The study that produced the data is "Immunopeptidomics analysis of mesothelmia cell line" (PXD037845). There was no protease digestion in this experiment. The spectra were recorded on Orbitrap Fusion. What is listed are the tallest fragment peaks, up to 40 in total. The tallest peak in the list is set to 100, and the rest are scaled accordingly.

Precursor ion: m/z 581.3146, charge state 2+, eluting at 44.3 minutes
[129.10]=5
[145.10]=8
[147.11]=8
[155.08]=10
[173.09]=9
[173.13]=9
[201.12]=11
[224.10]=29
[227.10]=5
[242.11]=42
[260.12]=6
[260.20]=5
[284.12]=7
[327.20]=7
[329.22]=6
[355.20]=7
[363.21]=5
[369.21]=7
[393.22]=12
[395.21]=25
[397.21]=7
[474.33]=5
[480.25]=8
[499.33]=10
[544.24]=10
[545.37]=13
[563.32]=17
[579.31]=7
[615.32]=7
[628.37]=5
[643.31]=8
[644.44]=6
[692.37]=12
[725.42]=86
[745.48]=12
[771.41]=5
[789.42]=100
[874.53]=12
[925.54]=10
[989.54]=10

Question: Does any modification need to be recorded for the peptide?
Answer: Yes. Present: oxidation on M9.

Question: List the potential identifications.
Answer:
  ATSLPEGIM(+15.99)VK 99%

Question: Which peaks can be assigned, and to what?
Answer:
| m/z | ion |
|---|---|
| 129.10 | y1-H2O |
| 145.10 | a2 |
| 147.11 | y1 |
| 155.08 | b2-H2O |
| 173.09 | b2 |
| 173.13 | int SL-CO |
| 201.12 | int SL |
| 227.10 | int PE |
| 242.11 | b3-H2O |
| 260.12 | b3 |
| 284.12 | int PEG |
| 329.22 | y3-CH4SO |
| 355.20 | b4-H2O |
| 363.21 | y7-CH4SO^2 |
| 393.22 | y3 |
| 395.21 | y7^2 |
| 397.21 | int LPEG |
| 499.33 | y5-CH4SO |
| 544.24 | int PEGIM(+15.99) |
| 563.32 | y5 |
| 628.37 | y6-CH4SO |
| 643.31 | int PEGIM(+15.99)V |
| 692.37 | y6 |
| 725.42 | y7-CH4SO |
| 771.41 | y7-H2O |
| 789.42 | y7 |
| 925.54 | y9-CH4SO |
| 989.54 | y9 |
Probably mixed in: ASQETVATILK, 2+, precursor 580.83. Ions: y2 260.20, y4 474.33, y5 545.37, y6 644.44, y7 745.48, y8 874.53